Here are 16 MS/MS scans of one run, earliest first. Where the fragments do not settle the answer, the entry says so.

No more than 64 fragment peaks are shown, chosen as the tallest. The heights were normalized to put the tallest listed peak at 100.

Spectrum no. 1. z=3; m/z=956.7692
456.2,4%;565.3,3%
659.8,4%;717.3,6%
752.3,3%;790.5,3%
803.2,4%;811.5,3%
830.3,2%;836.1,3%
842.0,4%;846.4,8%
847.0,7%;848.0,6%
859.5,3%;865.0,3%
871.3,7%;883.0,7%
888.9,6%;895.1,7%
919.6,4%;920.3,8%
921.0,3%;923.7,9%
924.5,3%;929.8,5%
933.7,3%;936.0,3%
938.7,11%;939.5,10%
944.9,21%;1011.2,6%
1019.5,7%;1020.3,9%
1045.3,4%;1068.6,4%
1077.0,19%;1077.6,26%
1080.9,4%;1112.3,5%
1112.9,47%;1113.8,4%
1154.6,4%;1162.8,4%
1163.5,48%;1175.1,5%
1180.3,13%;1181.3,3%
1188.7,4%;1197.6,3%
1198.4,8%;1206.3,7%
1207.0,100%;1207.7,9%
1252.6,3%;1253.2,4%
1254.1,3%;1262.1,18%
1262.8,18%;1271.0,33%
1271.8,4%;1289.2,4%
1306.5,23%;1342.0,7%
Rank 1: ANAAQSTADQAM(ox)STANSANQKAEEANEK via the M+1 peak
Posterior probability: 0.40
Also possible: ANAAQSTADQAM(ox)STAN(deam)SANQKAEEANEK (prob. 0.30); ANAAQSTADQ(deam)AM(ox)STANSANQKAEEANEK (prob. 0.10); ANAAQSTADQAM(ox)STANSAN(deam)QKAEEANEK (prob. 0.10)
A deamidated peptide is hard to tell from a heavier isotope of the unmodified one.
Annotation, assuming the first: y7 (790.5), y14^2 (752.3), y16^2 (846.4), y17^2 (920.3), y19^2 (1019.5), y20^2 (1077.0), y21^2 (1112.9), y22^2 (1163.5), y23^2 (1207.0), y24^2 (1271.0), y25^2 (1306.5), b5 (456.2), b9 (830.3)

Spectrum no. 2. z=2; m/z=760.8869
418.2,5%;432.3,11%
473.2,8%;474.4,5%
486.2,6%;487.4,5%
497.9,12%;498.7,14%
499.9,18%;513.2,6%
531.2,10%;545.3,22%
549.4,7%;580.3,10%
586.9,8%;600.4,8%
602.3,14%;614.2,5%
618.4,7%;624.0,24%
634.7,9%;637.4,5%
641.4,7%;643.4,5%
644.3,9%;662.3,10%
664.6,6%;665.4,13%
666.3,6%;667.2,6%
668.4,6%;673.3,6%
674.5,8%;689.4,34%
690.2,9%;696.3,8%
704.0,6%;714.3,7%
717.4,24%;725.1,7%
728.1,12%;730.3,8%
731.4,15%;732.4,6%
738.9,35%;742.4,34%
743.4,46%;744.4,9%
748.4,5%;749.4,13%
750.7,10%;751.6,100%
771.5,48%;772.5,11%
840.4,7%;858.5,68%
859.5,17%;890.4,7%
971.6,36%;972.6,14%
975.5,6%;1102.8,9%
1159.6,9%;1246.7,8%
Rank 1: AAMSGMLSPEIREK via the M+1 peak
Posterior probability: 0.99
Annotation: y3 (432.3), y4 (545.3), y5 (674.5), y6 (771.5), y7 (858.5), y8 (971.6), y8^2 (486.2), y10 (1159.6), y10^2 (580.3), y11 (1246.7), y11^2 (624.0), y12^2 (689.4), y13^2 (725.1), b5 (418.2), b6 (549.4), b7 (662.3), b8 (749.4), b10 (975.5), y7-H2O (840.4), b6-H2O (531.2), b7-H2O (644.3), b8-H2O (731.4), parent-H2O^2 (751.6), b8-H2O M+1 (732.4), y6 M+1 (772.5), y7 M+1 (859.5), y8 M+1 (972.6)

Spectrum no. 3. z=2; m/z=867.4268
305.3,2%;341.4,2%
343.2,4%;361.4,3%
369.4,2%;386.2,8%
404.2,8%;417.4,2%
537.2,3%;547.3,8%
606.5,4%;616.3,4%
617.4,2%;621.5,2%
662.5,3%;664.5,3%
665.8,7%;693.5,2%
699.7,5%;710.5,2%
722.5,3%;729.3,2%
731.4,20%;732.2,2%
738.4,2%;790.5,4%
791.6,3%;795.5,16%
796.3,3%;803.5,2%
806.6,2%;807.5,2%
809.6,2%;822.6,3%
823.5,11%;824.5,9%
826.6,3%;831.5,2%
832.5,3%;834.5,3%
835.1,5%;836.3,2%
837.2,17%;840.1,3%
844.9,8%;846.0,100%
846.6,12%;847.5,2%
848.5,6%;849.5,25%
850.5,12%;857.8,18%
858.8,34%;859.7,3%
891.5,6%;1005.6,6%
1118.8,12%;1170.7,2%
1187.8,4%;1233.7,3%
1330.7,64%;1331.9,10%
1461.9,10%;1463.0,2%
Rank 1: (carb)-TKMPDLNTQDLESAK
Posterior probability: 0.85
Also possible: another sequence or form (prob. 0.15)
Annotation: y3 (305.3), y5 (547.3), y6 (662.5), y7 (790.5), y8 (891.5), y9 (1005.6), y10 (1118.8), y11 (1233.7), y12 (1330.7), y13 (1461.9), y13^2 (731.4), y14^2 (795.5), b3 (404.2), b5 (616.3), b6 (729.3), b10 (1187.8), b3-H2O (386.2), b10-NH3 (1170.7), parent-H2O^2 (858.8), y12 M+1 (1331.9), y13 M+1 (1463.0)

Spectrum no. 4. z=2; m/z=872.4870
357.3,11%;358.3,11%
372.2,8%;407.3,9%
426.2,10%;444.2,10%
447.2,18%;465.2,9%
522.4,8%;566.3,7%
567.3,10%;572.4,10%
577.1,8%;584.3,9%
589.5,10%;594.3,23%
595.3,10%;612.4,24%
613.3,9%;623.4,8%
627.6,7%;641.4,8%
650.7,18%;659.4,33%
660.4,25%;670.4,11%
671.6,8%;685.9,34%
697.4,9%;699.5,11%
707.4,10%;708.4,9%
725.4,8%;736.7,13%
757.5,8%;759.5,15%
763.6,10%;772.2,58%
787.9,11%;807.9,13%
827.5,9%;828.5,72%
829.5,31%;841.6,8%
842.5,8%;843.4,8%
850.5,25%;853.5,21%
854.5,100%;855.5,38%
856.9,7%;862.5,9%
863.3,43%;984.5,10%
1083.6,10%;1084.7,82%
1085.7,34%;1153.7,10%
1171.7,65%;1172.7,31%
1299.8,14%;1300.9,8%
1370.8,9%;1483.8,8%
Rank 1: TVAGDKSPVEVSAEILK via the M+1 peak
Posterior probability: 0.99
Annotation: y6 (660.4), y7 (759.5), y10 (1084.7), y11 (1171.7), y12 (1299.8), y12^2 (650.7), y14^2 (736.7), y15^2 (772.2), b5 (444.2), b6 (572.4), b7 (659.4), b10 (984.5), b11 (1083.6), b14 (1370.8), b14^2 (685.9), b15 (1483.8), y11-H2O (1153.7), b5-H2O (426.2), b7-H2O (641.4), a9 (827.5), parent-H2O^2 (863.3), y10 M+1 (1085.7), y11 M+1 (1172.7), y12 M+1 (1300.9)

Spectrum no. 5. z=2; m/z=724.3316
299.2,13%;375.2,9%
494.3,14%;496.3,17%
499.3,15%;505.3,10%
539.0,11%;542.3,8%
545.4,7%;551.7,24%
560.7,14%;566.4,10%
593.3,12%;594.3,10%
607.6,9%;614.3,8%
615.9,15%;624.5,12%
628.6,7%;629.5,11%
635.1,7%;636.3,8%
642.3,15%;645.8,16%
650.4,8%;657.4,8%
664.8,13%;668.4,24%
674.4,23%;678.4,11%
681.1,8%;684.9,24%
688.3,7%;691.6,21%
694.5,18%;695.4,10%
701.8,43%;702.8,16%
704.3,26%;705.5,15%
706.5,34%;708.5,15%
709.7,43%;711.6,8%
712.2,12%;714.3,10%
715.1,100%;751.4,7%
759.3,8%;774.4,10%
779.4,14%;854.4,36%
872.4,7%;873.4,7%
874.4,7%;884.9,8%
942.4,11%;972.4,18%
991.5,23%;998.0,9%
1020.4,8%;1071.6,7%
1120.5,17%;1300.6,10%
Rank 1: YYEHWYTWAK via the M+1 peak
Posterior probability: 0.99
Annotation: y4 (505.3), y5 (668.4), y6 (854.4), y7 (991.5), y7^2 (496.3), y8 (1120.5), y9^2 (642.3), b4 (593.3), b5 (779.4), b6 (942.4), b9 (1300.6), a2 (299.2), a5 (751.4), parent-H2O^2 (715.1)

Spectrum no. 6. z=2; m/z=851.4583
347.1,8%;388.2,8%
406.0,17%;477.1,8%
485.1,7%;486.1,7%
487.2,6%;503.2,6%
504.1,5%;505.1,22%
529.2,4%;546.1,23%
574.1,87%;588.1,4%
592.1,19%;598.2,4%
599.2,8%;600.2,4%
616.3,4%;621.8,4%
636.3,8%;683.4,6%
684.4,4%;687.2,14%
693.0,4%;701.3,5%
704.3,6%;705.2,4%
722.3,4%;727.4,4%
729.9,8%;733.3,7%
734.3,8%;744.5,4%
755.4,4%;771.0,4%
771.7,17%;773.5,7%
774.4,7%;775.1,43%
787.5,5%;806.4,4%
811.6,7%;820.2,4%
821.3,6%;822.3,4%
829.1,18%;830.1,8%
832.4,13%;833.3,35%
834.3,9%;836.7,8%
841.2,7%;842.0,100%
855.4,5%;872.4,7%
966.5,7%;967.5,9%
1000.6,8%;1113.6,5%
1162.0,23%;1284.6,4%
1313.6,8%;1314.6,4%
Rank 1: ELTDELKQQLDAAVK via the M+1 peak
Posterior probability: 0.99
Annotation: y4 (388.2), y5 (503.2), y6 (616.3), y7 (744.5), y8 (872.4), y9 (1000.6), y10 (1113.6), y11^2 (621.8), y13^2 (729.9), b5 (588.1), b6 (701.3), b11 (1313.6), y5-H2O (485.1), y5-NH3 (486.1), y6-NH3 (599.2), y7-NH3 (727.4), y8-NH3 (855.4), b6-H2O (683.4), parent-H2O^2 (842.0), y6-NH3 M+1 (600.2), b11 M+1 (1314.6)

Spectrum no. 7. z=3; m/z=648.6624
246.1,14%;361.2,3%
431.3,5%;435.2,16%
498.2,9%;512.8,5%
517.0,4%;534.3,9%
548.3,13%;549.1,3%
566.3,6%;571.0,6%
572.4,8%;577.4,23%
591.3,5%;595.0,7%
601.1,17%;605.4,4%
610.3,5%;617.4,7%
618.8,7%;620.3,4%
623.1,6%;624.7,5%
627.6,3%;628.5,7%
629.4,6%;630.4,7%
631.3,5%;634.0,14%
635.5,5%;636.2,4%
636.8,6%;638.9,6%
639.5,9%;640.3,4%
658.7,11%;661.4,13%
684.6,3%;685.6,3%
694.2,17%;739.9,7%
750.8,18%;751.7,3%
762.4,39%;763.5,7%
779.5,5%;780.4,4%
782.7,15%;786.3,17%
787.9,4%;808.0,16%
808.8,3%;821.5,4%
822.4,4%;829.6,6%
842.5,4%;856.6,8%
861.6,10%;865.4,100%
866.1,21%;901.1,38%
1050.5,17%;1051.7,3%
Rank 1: AAADGGNQDAREWLLDLK via the M+1 peak
Posterior probability: 0.99
Annotation: y9^2 (572.4), y11^2 (694.2), y12^2 (750.8), y13^2 (779.5), y14^2 (808.0), y15^2 (865.4), y15^3 (577.4), y16^2 (901.1), b16^2 (842.5), y16^3 or y5 (601.1)

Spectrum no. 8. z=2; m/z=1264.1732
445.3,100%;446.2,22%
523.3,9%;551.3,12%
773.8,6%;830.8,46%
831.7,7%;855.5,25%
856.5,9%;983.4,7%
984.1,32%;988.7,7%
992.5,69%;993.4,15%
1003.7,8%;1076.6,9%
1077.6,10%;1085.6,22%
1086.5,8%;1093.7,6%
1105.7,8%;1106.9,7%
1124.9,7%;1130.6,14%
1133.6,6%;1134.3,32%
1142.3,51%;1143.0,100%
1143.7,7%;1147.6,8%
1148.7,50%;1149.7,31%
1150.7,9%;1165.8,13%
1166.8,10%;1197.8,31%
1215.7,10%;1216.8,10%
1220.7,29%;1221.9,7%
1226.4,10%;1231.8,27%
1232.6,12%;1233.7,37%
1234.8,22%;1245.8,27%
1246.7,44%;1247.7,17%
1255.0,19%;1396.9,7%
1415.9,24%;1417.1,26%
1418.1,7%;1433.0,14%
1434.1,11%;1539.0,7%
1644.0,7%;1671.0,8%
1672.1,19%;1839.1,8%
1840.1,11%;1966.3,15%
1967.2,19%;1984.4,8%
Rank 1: IENWPPEN(deam)LPAVPGRPVVDVGRGG via the M+1 peak
Posterior probability: 0.70
Also possible: IENWPPENLPAVPGRPVVDVGRGG via the M+2 peak (prob. 0.15); IEN(deam)WPPENLPAVPGRPVVDVGRGG via the M+1 peak (prob. 0.05)
A deamidated peptide is hard to tell from a heavier isotope of the unmodified one.
Annotation, assuming the first: y5 (445.3), y9 (855.5), y12 (1165.8), y15 (1433.0), y16^2 (773.8), y17^2 (830.8), y20 (1984.4), y20^2 (992.5), y21^2 (1085.6), y22^2 (1143.0), b15 (1672.1), b18^2 (984.1), b22^2 (1197.8), b23^2 (1226.4), y12-H2O (1147.6), y12-NH3 (1148.7), y15-NH3 (1415.9), y20-H2O (1966.3), b9-H2O (1076.6), b9-NH3 (1077.6), b11-NH3 (1245.8), a17 (1840.1), parent-H2O^2 (1255.0), y5 M+1 (446.2), y9 M+1 (856.5), y12-NH3 M+1 (1149.7), y12 M+1 (1166.8), y15 M+1 (1434.1)

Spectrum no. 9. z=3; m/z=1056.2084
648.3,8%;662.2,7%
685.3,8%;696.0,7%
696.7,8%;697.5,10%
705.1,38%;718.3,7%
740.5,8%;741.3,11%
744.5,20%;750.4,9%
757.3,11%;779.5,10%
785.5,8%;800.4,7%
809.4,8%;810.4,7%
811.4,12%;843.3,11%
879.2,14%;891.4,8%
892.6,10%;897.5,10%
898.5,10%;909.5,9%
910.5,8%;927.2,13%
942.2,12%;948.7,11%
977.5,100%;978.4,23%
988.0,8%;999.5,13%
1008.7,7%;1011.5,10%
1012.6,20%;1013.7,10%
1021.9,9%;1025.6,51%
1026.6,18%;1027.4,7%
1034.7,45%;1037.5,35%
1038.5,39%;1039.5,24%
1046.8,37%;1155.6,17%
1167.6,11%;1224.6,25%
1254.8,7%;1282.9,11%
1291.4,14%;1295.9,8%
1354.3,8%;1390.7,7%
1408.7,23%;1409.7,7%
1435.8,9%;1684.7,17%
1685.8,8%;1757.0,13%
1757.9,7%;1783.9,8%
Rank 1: EQIAAAGPLGGSAQALSYAPGVGVTSYGNTGATK via the M+2 peak
Posterior probability: 0.90
Annotation: y7 (648.3), y8 (811.4), y9 (898.5), y10 (999.5), y12 (1155.6), y13 (1254.8), y15 (1408.7), y15^2 (705.1), y16^2 (740.5), y21^2 (1021.9), y28^2 (1291.4), b16 (1435.8), b19 (1757.0), b19^2 (879.2), y15-H2O (1390.7), y20-H2O^2 (948.7), y21-H2O^2 (1012.6), y15 M+1 (1409.7), b19 M+1 (1757.9)

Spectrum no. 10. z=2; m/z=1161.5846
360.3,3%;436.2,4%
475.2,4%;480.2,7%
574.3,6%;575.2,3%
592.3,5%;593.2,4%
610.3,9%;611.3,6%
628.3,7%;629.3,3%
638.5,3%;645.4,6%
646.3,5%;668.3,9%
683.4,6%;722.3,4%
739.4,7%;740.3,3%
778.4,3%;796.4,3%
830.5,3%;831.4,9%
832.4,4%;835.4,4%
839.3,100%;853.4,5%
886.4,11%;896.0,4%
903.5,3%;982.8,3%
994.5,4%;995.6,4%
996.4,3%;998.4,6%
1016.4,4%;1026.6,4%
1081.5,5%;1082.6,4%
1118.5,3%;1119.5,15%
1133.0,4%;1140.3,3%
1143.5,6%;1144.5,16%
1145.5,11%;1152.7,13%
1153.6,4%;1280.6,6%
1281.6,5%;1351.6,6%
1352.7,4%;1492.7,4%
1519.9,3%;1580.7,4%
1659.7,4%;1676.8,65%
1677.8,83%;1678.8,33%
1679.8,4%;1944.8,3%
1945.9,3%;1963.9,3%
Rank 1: ATVSSSLPPMAQASYWATIGQR
Posterior probability: 0.99
Annotation: y3 (360.3), y5 (574.3), y6 (645.4), y7 (831.4), y8 (994.5), y9 (1081.5), y11 (1280.6), y12 (1351.6), y15 (1676.8), y15^2 (839.3), y18 (1963.9), b7 (646.3), b16 (1677.8), y16-H2O^2 (886.4), b19-H2O (1944.8), y7 M+1 (832.4), y9 M+1 (1082.6), y11 M+1 (1281.6), y12 M+1 (1352.7), b16 M+1 (1678.8)

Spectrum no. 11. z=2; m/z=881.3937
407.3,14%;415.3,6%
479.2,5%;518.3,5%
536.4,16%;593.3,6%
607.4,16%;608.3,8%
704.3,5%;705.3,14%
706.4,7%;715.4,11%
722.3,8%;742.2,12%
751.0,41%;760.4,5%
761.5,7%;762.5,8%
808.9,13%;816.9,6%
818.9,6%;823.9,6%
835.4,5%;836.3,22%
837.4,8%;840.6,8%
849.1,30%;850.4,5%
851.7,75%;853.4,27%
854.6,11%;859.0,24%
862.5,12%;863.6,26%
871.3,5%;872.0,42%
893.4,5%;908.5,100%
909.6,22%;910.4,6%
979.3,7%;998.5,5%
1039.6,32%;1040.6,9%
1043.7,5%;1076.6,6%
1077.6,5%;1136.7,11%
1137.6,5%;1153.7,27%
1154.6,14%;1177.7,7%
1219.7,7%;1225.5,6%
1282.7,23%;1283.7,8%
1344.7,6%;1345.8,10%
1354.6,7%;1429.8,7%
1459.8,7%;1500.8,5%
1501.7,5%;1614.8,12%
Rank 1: MEAM(ox)ENMGPFAEFLK via the M+1 peak
Posterior probability: 0.99
Annotation: y3 (407.3), y4 (536.4), y5 (607.4), y7 (851.7), y8 (908.5), y9 (1039.6), y10 (1153.7), y11 (1282.7), y12 (1429.8), y12^2 (715.4), y13 (1500.8), y13^2 (751.0), b4 (479.2), b5 (608.3), b6 (722.3), b7 (853.4), b8 (910.4), b11 (1225.5), b12 (1354.6), b14 (1614.8), y4-H2O (518.3), y10-NH3 (1136.7), b6-H2O (704.3), b6-NH3 (705.3), b7-H2O (835.4), b7-NH3 (836.3), b8-NH3 (893.4), parent-H2O^2 (872.0), b6-NH3 M+1 (706.4), b7-NH3 M+1 (837.4), y8 M+1 (909.6), y9 M+1 (1040.6), y11 M+1 (1283.7)

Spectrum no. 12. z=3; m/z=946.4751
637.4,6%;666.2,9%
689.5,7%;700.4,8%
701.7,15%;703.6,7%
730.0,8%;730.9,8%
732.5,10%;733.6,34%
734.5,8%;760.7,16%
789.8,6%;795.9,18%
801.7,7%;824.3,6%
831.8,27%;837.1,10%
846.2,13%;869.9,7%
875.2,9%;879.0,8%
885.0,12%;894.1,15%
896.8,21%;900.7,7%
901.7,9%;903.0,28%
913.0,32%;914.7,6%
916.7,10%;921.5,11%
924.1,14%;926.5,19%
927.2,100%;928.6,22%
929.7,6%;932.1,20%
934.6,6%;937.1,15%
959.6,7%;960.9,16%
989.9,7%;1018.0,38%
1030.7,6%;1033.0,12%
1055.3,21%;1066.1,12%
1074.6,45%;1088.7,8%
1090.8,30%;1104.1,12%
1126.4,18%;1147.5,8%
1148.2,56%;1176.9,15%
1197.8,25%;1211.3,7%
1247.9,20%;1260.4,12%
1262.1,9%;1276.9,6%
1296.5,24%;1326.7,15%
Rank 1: IAEEVFLNQMTTGAGN(deam)DIERATDLAR via the M+1 peak
Posterior probability: 0.65
Also possible: another sequence or form (prob. 0.35)
Annotation: y13^2 (701.7), y16^2 (831.8), y18^2 (960.9), y20^2 (1074.6), y21^2 (1148.2), y22^2 (1197.8), y23^2 (1262.1), y24^2 (1326.7), y24^3 (885.0), b6 (689.5), b24^2 (1296.5), y17^2 or b17^2 (896.8), y19^2 or b19^2 (1018.0)

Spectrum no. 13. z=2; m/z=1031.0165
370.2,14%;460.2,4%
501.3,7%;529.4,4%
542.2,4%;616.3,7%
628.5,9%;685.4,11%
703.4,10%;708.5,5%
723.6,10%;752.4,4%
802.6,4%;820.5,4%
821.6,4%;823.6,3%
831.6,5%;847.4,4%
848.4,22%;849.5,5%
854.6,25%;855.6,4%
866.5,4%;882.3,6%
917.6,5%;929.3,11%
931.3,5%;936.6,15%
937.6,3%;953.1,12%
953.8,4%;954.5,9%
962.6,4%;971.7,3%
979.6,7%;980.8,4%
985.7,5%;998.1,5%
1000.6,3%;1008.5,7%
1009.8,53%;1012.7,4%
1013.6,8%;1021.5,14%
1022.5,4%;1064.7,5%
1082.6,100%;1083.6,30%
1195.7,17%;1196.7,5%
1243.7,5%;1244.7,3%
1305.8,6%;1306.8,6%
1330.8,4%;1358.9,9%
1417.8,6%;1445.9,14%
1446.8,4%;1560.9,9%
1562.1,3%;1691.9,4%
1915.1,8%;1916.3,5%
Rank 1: (carb)-LAAAMDSYIPMPERPIDK
Posterior probability: 0.85
Also possible: another sequence or form (prob. 0.15)
Annotation: y5 (628.5), y7 (854.6), y8 (985.7), y9 (1082.6), y10 (1195.7), y11 (1358.9), y12 (1445.9), y12^2 (723.6), y13 (1560.9), y14 (1691.9), y16^2 (917.6), y17^2 (953.1), b4 (370.2), b5 (501.3), b6 (616.3), b7 (703.4), b8 (866.5), b9 (979.6), b17 (1915.1), y9-H2O (1064.7), b7-H2O (685.4), b8-H2O (848.4), y7 M+1 (855.6), y9 M+1 (1083.6), y10 M+1 (1196.7), y12 M+1 (1446.8), b17 M+1 (1916.3)

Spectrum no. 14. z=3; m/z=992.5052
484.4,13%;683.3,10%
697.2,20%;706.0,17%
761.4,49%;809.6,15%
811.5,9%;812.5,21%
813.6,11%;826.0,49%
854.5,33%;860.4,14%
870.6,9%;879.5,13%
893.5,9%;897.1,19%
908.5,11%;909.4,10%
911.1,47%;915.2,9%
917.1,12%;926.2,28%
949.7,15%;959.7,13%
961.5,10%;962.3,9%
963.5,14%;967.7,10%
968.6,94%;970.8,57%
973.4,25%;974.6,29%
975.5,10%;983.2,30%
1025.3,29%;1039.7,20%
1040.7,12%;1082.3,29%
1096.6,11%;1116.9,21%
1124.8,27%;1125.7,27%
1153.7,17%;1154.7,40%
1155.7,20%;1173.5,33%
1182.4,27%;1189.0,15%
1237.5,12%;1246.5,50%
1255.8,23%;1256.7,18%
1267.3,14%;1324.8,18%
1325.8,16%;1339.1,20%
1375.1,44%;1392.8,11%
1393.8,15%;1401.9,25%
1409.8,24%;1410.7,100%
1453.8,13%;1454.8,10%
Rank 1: LRELSPLWEMHQ(deam)EGIDLNSIQWAAH via the M+1 peak
Posterior probability: 0.90
Annotation: y4 (484.4), y7 (812.5), y9 (1039.7), y10 (1154.7), y12 (1324.8), y13 (1453.8), y15^2 (860.4), y16^2 (926.2), y20^2 (1189.0), b7 (809.6), b9 (1124.8), b10 (1255.8), b11 (1392.8), b11^2 (697.2), b12^2 (761.4), b13^2 (826.0), b14^2 (854.5), b15^2 (911.1), b16^2 (968.6), b17^2 (1025.3), b18^2 (1082.3), b19^2 (1125.7), b20^2 (1182.4), b21^2 (1246.5), b23^2 (1375.1), b16-H2O^2 (959.7), y16-H2O^2 or b23^3 (917.1), y7 M+1 (813.6), y9 M+1 (1040.7), y10 M+1 (1155.7), b10 M+1 (1256.7), y12 M+1 (1325.8), y13 M+1 (1454.8)

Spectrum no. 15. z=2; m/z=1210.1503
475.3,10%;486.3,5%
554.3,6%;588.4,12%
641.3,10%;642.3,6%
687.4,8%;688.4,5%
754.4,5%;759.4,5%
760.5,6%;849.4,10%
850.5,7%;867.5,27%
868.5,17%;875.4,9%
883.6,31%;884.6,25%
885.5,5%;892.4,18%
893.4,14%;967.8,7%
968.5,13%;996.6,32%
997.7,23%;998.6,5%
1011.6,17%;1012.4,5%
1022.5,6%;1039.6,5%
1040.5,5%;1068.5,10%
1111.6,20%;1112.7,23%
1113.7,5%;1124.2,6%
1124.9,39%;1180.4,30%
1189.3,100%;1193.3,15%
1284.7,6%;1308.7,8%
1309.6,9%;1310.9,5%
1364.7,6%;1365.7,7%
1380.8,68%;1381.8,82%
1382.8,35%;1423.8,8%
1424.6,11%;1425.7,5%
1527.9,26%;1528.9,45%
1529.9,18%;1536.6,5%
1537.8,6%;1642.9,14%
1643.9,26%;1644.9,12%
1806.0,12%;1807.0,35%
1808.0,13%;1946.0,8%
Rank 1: (carb)-ELLSKYDFPGDDIPVVIGSALK
Posterior probability: 0.85
Also possible: another sequence or form (prob. 0.15)
Annotation: y5 (475.3), y6 (588.4), y7 (687.4), y9 (883.6), y10 (996.6), y11 (1111.6), y14 (1380.8), y15 (1527.9), y16 (1642.9), y17 (1806.0), y18^2 (967.8), y21^2 (1124.2), b4 (486.3), b7 (892.4), b8 (1039.6), b11 (1308.7), b13 (1536.6), b6-H2O (759.4), b6-NH3 (760.5), b7-NH3 (875.4), b8-NH3 (1022.5), y7 M+1 (688.4), y10 M+1 (997.7), b13 M+1 (1537.8)

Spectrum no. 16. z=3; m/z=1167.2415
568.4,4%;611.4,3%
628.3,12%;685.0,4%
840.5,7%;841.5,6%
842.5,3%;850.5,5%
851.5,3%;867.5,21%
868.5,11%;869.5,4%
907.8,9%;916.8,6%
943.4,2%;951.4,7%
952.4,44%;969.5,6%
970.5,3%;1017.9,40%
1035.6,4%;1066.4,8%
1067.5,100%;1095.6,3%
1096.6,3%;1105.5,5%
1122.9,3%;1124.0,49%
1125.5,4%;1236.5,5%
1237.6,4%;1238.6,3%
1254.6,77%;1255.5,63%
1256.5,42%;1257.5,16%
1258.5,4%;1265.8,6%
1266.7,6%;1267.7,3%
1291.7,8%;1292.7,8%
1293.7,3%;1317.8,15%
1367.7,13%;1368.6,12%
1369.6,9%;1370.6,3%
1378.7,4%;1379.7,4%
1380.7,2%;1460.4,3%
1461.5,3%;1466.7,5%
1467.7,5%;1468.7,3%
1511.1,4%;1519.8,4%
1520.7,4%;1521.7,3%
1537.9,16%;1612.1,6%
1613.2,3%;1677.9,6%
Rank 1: VSPLGNPAMPMPVPMPTLAMVLPGMEGMATAMMK via the M+1 peak
Posterior probability: 0.40
Also possible: another sequence or form (prob. 0.60)
Annotation: y8 (840.5), y9 (969.5), y12 (1254.6), y13 (1367.7), y14 (1466.7), b6 (568.4), b9 (867.5), b11 (1095.6), b13 (1291.7), b15 (1519.8), b25^2 (1265.8), y9-NH3 (952.4), y12-H2O (1236.5), b9 M+1 (868.5), y9 M+1 (970.5), y12 M+1 (1255.5), b13 M+1 (1292.7), y13 M+1 (1368.6), y14 M+1 (1467.7), b15 M+1 (1520.7)

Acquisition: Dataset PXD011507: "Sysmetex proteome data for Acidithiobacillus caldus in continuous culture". Derived from Acidithiobacillus caldus. Sample conditions: strain: DSM 8584; genome: GCF_000175575.2; setting: axenic continuous culture, 38 °C; medium: Mackintosh basal salt medium with 5 mM potassium tetrathionate, pH 2.0. Proteolysis: trypsin. Setup: LTQ Orbitrap Elite, CID. Fragments were measured at unit resolution, so match them within 0.5 m/z.